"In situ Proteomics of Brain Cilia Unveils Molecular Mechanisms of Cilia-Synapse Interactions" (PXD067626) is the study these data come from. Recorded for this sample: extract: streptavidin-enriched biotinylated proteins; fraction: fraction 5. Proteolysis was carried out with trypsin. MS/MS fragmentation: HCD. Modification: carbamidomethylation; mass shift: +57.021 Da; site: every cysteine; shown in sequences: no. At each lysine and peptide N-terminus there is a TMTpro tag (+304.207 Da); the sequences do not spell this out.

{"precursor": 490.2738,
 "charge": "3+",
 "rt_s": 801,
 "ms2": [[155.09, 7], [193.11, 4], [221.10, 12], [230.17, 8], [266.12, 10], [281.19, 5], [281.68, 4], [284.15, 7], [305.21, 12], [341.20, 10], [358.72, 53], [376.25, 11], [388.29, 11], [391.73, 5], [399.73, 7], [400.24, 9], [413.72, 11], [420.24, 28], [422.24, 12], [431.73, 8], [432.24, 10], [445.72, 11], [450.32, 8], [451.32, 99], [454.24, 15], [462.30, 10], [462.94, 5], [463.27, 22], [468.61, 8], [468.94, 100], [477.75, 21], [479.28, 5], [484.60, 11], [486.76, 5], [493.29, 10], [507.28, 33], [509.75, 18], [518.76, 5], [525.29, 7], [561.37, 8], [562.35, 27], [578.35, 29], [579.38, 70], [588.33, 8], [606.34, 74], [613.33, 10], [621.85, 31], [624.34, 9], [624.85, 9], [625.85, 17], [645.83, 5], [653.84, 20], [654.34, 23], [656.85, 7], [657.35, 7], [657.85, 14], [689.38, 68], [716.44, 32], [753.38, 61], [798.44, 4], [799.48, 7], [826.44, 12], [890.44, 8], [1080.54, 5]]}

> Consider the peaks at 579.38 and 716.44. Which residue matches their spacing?
The distance between the peaks is 137.06, which fits the residue mass of histidine (H), 137.06.

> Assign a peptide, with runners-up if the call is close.
DSVM(ox)HQK
Match confidence: secure, 99%

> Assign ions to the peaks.
266.12  int(HQ)
281.68  y2-NH3++
305.21  whole tag
358.72  y3++
400.24  y4-CH4SO++
420.24  b1+
432.24  y4++
445.72  b5++
451.32  y1+
468.94  parent-CH4SO+++
479.28  a2+
484.60  parent-NH3+++
493.29  y6-CH4SO++
507.28  b2+
509.75  b6++
525.29  y6++
561.37  y2-H2O+
562.35  y2-NH3+
578.35  a3+
579.38  y2+
588.33  b3-H2O+
606.34  b3+
689.38  b4-CH4SO+
716.44  y3+
753.38  b4+
799.48  y4-CH4SO+
826.44  b5-CH4SO+
890.44  b5+

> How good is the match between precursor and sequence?
The deviation from the calculated m/z of 490.2740 is -0.4 ppm.

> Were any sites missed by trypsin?
None.